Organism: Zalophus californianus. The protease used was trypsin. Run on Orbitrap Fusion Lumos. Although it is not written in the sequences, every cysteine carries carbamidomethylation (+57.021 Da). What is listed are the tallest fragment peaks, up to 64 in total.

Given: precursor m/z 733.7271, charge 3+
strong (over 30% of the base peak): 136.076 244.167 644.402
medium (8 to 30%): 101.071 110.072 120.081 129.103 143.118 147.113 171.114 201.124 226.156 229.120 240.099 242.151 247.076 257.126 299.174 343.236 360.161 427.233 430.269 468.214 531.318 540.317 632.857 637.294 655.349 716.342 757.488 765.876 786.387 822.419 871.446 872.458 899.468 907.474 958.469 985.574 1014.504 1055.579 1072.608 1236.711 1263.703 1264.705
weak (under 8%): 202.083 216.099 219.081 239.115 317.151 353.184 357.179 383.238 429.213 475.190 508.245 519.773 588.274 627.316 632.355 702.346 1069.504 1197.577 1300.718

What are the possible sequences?
GLQQLDMLDLSNNLLTSVPK (confidence 99%)

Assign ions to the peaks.
147.11 [y1], 244.17 [y2], 343.24 [y3], 430.27 [y4], 531.32 [y5], 644.40 [y6], 757.49 [y7], 985.57 [y9], 1072.61 [y10], 1300.72 [y12], 171.11 [b2], 299.17 [b3], 427.23 [b4], 540.32 [b5], 655.35 [b6], 786.39 [b7], 899.47 [b8], 1014.50 [b9], 129.10 [y1-H2O], 226.16 [y2-H2O], 1055.58 [y10-NH3], 143.12 [a2], 201.12 [internal-LS], 202.08 [internal-SN], 219.08 [internal-DM-CO], 229.12 [internal-LD], 242.15 [internal-LQ], 247.08 [internal-DM], 257.13 [internal-QQ], 357.18 [internal-QLD], 360.16 [internal-LDM], 429.21 [internal-LSNN], 475.19 [internal-DMLD], 101.07 [imm Q]

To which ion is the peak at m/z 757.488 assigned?
The ion observed at m/z 757.488 is y7. It represents the last 7 residues (LLTSVPK), charge 1+.

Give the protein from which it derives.
Leucine-rich alpha-2-glycoprotein (LRG1, A0A6J2C9H9), residues 265 to 284.

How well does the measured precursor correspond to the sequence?
The calculated value is m/z 733.7278, and the resulting error is -1.0 ppm.

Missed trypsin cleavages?
No missed cleavages.